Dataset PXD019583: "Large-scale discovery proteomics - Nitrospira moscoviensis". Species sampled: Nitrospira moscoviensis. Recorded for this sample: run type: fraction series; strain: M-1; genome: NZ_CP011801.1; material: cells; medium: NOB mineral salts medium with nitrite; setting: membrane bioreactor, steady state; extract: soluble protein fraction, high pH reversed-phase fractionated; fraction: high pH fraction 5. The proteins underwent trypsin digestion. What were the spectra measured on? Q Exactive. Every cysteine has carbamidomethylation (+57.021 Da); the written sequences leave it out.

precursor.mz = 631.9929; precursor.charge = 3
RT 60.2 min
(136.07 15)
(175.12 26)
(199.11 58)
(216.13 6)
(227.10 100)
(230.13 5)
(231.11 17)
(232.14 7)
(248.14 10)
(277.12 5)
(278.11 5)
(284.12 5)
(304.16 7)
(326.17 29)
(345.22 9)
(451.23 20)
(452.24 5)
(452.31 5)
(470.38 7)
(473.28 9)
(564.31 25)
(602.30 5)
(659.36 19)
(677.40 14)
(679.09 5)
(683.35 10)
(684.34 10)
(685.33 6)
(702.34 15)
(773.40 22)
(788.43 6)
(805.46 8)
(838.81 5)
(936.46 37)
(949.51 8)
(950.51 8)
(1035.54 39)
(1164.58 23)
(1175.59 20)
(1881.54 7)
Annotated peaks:
- 175.12: y1
- 248.14: a2
- 284.12: internal PEG
- 304.16: y2
- 451.23: y3
- 564.31: y4
- 602.30: b5-H2O
- 677.40: y5
- 702.34: b6-NH3
- 788.43: y6-NH3
- 805.46: y6
- 949.51: y8
- 950.51: y8 M+1
- 1175.59: y10
Best candidate: QFESKVPEGSQILFER (prob. 0.99)
Modified residues: none | Theoretical neutral mass: 1892.9632 Da | Share of listed intensity explained: 28% | Bonds covered: 8 of 15 | Protein match: Protein translocase subunit SecD (secD, A0A0K2GGE0) | Position in protein: 235-250
Likely co-fragmented peptide: PEVYNWQLGR (2+), giving b2 227.10, y2 232.14, b3 326.17, y3 345.22, y4 473.28, y5 659.36, y6 773.40, y7 936.46, y8 1035.54, y9 1164.58